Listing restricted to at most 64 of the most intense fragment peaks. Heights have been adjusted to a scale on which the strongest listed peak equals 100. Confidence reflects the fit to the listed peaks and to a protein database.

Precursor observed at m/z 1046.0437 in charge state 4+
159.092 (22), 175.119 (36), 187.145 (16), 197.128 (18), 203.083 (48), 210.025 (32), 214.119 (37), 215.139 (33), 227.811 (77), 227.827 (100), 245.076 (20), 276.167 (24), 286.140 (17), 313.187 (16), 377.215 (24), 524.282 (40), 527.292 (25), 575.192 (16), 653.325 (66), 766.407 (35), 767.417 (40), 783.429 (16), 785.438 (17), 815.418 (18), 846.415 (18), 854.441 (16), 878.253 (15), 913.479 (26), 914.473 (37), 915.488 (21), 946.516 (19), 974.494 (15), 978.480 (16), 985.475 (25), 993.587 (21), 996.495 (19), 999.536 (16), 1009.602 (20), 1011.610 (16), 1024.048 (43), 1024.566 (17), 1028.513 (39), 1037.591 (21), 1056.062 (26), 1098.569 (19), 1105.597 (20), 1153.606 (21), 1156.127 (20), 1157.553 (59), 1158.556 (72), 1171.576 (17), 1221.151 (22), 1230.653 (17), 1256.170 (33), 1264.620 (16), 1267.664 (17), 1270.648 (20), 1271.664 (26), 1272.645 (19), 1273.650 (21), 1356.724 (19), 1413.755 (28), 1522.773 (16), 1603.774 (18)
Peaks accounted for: y9-NH3 at 1028.51, y16^2 at 914.47, y23^2 at 1256.17, y26^2 at 1413.76, y19^2 at 1056.06, b4 at 527.29, b8 at 985.48, W immonium at 159.09, y20^2 at 1105.60, y21^2 at 1156.13, b9 at 1098.57, b7 at 854.44, y18^2 at 999.54
Best candidate: RQELPETMLGSIDSIAETVLAVLTAEDRPQANVTQWAK
P(correct): 0.90
Modifications: none
Chemical formula: C181H298N50O61S
Precursor mass error: -0.4 ppm
Matched intensity: 19%
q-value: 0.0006
Observed mass: 4180.146 Da
Order taken from the database: R1-L4, P5-T7, G10-I12, D13-I15, A16-E17, A21-V22, L23-K38

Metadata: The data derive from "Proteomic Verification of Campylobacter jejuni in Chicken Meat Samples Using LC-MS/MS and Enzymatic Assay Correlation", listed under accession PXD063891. Sample conditions: material: bacterial colonies isolated from retail chicken meat; medium: selective agar, microaerobic, 37 °C; extract: whole-cell lysate, in-gel trypsin digest. The protease here was trypsin. MS instrument: Orbitrap Exploris 240.